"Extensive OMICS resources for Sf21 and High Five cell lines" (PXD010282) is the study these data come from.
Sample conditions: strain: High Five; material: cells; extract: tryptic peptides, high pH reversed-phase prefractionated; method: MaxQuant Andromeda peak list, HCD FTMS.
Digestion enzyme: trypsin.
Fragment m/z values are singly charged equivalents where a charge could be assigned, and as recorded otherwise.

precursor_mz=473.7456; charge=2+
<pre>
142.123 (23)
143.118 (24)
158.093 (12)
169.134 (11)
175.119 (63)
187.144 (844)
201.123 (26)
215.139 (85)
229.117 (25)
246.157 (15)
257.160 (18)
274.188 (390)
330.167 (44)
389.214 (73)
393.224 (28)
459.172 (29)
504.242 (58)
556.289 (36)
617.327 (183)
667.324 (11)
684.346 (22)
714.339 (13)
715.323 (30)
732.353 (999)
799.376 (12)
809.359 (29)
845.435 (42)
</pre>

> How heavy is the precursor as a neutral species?
945.477 Da, found by subtracting 1.00728 from the m/z and multiplying the difference by 2.

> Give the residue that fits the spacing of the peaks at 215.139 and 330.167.
The gap is 115.028, which matches aspartate (D), residue mass 115.027.

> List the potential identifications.
TIDLDDVR, probability 0.99

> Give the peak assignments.
y1-NH3: 158.09
y1: 175.12
a2: 187.14
internal-ID-CO: 201.12
b2: 215.14
internal-ID: 229.12
y2-NH3: 257.16
y2: 274.19
b3: 330.17
y3: 389.21
internal-DLDD: 459.17
y4: 504.24
y5: 617.33
y6-H2O: 714.34
y6-NH3: 715.32
y6: 732.35
y7: 845.44

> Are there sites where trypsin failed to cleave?
None present.

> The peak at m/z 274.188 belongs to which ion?
The identity of the m/z 274.188 peak is y2: the last 2 residues (VR), charge 1+.

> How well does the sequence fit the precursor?
m/z (calc) = 473.7456; error = -0.1 ppm.